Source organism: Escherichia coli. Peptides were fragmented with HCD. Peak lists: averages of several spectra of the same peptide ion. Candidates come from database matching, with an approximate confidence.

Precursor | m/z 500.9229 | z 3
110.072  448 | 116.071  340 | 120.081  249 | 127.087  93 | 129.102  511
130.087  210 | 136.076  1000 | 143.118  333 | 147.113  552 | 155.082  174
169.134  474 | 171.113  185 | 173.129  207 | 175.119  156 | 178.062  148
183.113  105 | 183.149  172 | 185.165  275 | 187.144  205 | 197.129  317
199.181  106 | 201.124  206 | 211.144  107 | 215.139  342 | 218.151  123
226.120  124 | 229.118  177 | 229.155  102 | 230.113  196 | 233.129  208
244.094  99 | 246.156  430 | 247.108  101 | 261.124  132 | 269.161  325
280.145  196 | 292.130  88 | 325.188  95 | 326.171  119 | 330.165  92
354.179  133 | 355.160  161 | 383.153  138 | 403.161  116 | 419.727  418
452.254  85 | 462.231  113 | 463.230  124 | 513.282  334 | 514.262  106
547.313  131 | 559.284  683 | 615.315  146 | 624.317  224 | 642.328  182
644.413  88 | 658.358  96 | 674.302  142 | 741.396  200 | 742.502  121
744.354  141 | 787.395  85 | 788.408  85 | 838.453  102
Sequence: EGDVLVTLDPTDAR (90%)
Modifications: none | Formula: C63H105N17O25 | Intensity explained: 14% | Bonds covered: 5 of 13 | Source protein: Multidrug export protein EmrA (emrA, P27303)
Peak identities:
110.072  448 <unknown> | 116.071  340 <unknown> | 120.081  249 <unknown> | 127.087  93 <unknown> | 129.102  511 <unknown>
130.087  210 <unknown> | 136.076  1000 <unknown> | 143.118  333 <unknown> | 147.113  552 <unknown> | 155.082  174 <unknown>
169.134  474 <unknown> | 171.113  185 <unknown> | 173.129  207 <unknown> | 175.119  156 <y1> | 178.062  148 <unknown>
183.113  105 <unknown> | 183.149  172 <unknown> | 185.165  275 <unknown> | 187.144  205 <unknown> | 197.129  317 <unknown>
199.181  106 <unknown> | 201.124  206 <unknown> | 211.144  107 <unknown> | 215.139  342 <unknown> | 218.151  123 <unknown>
226.120  124 <unknown> | 229.118  177 <unknown> | 229.155  102 <unknown> | 230.113  196 <unknown> | 233.129  208 <unknown>
244.094  99 <unknown> | 246.156  430 <y2> | 247.108  101 <unknown> | 261.124  132 <unknown> | 269.161  325 <unknown>
280.145  196 <y5(2+)> | 292.130  88 <unknown> | 325.188  95 <unknown> | 326.171  119 <unknown> | 330.165  92 <unknown>
354.179  133 <unknown> | 355.160  161 <unknown> | 383.153  138 <b4-H2O> | 403.161  116 <unknown> | 419.727  418 <unknown>
452.254  85 <unknown> | 462.231  113 <y4> | 463.230  124 <unknown> | 513.282  334 <unknown> | 514.262  106 <unknown>
547.313  131 <unknown> | 559.284  683 <y5> | 615.315  146 <unknown> | 624.317  224 <unknown> | 642.328  182 <unknown>
644.413  88 <unknown> | 658.358  96 <unknown> | 674.302  142 <unknown> | 741.396  200 <unknown> | 742.502  121 <unknown>
744.354  141 <unknown> | 787.395  85 <y7> | 788.408  85 <y7 isotope> | 838.453  102 <unknown>